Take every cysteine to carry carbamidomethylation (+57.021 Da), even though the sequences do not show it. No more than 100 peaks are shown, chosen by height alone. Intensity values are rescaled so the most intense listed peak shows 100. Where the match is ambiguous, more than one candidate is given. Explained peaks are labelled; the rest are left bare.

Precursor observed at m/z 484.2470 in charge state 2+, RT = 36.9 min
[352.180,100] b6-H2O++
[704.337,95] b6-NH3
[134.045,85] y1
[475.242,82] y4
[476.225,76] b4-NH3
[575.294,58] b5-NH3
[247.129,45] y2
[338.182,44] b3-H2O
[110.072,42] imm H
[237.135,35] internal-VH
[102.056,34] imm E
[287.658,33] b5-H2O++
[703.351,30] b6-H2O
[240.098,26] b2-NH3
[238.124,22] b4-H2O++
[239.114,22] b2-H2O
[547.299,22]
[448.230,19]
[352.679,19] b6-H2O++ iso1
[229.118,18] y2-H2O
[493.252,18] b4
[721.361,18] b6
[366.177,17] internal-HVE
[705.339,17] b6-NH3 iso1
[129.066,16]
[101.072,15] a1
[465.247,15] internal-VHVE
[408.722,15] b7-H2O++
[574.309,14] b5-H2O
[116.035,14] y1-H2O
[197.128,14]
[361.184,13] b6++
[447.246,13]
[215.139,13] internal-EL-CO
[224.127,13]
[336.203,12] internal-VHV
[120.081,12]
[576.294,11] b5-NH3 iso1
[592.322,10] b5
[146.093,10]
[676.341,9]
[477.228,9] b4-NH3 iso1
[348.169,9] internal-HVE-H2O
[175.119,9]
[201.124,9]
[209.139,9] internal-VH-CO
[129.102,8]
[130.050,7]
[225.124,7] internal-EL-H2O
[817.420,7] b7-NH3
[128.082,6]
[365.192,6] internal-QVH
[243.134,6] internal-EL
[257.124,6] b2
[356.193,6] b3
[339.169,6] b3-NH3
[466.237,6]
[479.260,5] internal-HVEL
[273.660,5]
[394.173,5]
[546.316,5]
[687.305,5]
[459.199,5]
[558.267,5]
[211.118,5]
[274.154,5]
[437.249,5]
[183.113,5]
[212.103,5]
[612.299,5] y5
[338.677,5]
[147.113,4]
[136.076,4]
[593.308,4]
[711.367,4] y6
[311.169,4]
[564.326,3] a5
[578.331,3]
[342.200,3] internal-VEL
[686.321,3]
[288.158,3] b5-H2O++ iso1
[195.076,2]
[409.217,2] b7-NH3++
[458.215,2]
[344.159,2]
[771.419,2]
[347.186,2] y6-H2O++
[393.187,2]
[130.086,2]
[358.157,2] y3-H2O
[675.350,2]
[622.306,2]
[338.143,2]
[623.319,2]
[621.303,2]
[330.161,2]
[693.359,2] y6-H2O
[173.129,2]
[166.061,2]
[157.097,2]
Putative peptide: QQVHVELD
Est. probability: 99%
Other possibilities: nothing close
PTMs: none
Theoretical neutral mass: 966.4771 Da
Share of listed intensity explained: 80%
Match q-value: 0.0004
From protein: Glial fibrillary acidic protein (GFAP, P14136)
Position in protein: 218-225
Species: Homo sapiens
Termini: one end was not made by the enzyme
Residues the ladder does not order: none

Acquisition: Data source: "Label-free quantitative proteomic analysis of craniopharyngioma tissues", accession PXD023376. Origin (species): Homo sapiens. The sample: material: tumor tissue; clinical group: adamantinomatous craniopharyngioma. The peptides result from digestion with trypsin. For these measurements the instrument was Q Exactive Plus and fragmentation was done by HCD.